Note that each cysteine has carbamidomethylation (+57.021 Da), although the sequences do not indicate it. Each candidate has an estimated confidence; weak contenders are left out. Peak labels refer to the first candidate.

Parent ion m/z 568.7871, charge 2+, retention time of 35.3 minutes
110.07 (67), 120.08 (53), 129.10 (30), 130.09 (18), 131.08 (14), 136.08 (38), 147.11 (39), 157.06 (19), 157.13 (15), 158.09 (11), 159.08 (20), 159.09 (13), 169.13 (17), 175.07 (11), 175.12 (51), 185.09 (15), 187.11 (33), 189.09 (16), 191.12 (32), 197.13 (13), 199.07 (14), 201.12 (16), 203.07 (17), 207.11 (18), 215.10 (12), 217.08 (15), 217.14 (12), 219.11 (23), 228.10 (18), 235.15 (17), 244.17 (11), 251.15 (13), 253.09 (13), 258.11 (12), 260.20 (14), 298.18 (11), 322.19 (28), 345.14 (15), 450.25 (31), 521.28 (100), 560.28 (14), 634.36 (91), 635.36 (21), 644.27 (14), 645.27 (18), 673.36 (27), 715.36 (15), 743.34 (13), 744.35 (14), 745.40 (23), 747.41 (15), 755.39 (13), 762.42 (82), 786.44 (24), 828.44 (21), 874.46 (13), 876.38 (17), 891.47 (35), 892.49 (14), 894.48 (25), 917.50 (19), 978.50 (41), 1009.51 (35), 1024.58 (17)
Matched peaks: 120.08 imm. F, 131.08 a2, 157.06 int. SS-H2O, 158.09 y1-NH3, 159.08 b2, 175.07 int. SS, 175.12 y1, 228.10 b3-H2O, 258.11 int. EQ, 322.19 y2, 345.14 int. SEQ, 450.25 y3, 521.28 y4, 634.36 y5, 745.40 y6-NH3, 762.42 y6, 891.47 y7, 978.50 y8
Best hit: ASSEQLAQFR
Reliability: very high
Next best: nothing close
Monoisotopic mass: 1135.5622 Da | Mass error: -2.2 ppm | Explained intensity: 42% | Backbone bonds with an ion: 8 of 9 | Neutral mass: 1135.560 Da | Peptide ends: one end was not made by the enzyme | Stretches of unproven order: A1-S2

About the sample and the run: Sample origin: Bos taurus. Conditions of this sample: strain: Holstein; material: rumen epithelium. Digestion of the proteins employed trypsin. Tandem mass spectra were obtained on Q Exactive HF by means of HCD fragmentation.